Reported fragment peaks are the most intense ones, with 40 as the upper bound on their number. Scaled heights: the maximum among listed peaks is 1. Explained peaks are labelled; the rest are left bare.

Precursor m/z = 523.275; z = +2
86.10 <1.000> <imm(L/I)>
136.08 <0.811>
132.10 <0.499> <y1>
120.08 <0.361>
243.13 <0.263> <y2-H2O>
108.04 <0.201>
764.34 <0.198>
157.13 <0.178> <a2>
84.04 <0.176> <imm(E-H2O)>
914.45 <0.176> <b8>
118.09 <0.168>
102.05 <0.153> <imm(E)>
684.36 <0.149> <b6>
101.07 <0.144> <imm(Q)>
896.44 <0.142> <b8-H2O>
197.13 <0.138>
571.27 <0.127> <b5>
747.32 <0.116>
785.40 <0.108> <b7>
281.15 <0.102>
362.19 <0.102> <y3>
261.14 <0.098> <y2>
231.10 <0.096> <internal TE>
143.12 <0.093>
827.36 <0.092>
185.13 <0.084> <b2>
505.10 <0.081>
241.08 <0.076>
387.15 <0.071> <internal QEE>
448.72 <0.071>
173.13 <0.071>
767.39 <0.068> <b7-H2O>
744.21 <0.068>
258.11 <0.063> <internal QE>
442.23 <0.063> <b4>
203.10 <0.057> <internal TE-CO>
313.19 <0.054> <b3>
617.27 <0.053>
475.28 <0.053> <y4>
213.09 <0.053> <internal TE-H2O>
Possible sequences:
  ALQEELTEL: 99%
Modifications: none; Molecular formula: C45H76N10O18; Explained intensity: 60%; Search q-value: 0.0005; Taxon: Homo sapiens

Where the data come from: Derived from Homo sapiens. Recorded for this sample: run type: fraction series; strain: SK-N-MC expressing HLA-A*02:01; material: cells; health: Ewing sarcoma; treatment: interferon gamma; dose: 100 IU/mL; time: 24 h; extract: HLA class I peptides (bb7.2 immunoprecipitation); fraction: 2. Digestion protocol: none (no protease). MS/MS on Orbitrap Fusion, fragmentation by HCD.